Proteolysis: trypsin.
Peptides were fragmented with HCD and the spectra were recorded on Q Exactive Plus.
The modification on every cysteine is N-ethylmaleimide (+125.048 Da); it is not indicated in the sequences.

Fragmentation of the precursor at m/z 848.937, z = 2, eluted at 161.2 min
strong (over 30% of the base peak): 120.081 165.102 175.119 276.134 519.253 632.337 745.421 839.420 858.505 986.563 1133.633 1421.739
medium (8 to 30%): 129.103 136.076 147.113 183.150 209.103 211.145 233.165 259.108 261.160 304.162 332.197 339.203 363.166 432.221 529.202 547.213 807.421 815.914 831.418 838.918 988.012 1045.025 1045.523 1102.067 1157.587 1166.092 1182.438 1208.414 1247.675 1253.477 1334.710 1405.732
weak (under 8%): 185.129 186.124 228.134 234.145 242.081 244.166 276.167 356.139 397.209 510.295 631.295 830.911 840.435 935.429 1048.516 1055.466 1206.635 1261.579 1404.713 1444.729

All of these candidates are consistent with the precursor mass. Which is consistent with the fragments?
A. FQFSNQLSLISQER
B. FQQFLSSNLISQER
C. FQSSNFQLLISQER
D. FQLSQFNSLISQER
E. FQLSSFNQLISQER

The answer is C. Per candidate, the matched b and y ions number 8 for A, 8 for B, 14 for C, 8 for D and 8 for E.

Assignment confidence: high
Assignments:
Imm-F	120.081
y1	175.119
b2-NH3	259.108
b2	276.134
y2	304.162
b3	363.166
y3	432.221
y4	519.253
b5-NH3	547.213
y5	632.337
y6	745.421
y7	858.505
b8-NH3	935.429
y8	986.563
b9-NH3	1048.516
y9	1133.633
y10	1247.675
y11	1334.710
y12-NH3	1404.713
y12	1421.739